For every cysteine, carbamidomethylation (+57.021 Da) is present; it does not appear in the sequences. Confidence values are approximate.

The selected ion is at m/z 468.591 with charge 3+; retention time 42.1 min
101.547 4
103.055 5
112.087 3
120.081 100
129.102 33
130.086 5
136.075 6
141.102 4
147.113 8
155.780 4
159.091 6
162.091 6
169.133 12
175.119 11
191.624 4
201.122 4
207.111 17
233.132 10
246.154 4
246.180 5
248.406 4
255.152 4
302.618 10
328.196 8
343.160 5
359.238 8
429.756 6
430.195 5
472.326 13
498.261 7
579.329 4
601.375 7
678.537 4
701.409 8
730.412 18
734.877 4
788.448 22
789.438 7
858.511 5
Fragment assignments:
- y(1) +R, 175.12
- y(2) +A, 246.15
- y(3) +L, 359.24
- y(4) +L, 472.33
- y(5) +E, 601.38
- y(6) +E, 730.41
- y(7) +K, 858.51
- y(7) 2+, 429.76
- a(2), 233.13
- imm. R-NH3, 112.09
Best hit: M(ox)LADVKEELLAR
Confidence: 99%
Modified residues: oxidation on M1; Chemical formula: C60H106N16O20S; Calculated monoisotopic mass: 1402.7490 Da; Matched intensity: 21%; Cleavages seen: 7 of 11; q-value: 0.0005; From protein: Uncharacterized protein (ASPBRDRAFT_341015, A0A1L9U753); Residues: 1257-1268; Protein's organism: Aspergillus brasiliensis; Order not shown by the fragments: M1-V5

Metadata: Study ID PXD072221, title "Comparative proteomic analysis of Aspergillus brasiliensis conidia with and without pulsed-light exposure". Biological source: Aspergillus brasiliensis CBS 101740. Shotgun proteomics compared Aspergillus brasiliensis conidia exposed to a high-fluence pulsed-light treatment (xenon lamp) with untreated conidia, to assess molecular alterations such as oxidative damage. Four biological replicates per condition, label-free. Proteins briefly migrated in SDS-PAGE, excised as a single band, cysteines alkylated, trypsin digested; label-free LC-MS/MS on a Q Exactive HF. Recorded for this sample: strain: CBS 101740; material: conidia; treatment: untreated control; dose: 0 J/cm2. The protease here was trypsin. Acquisition was done on Q Exactive HF.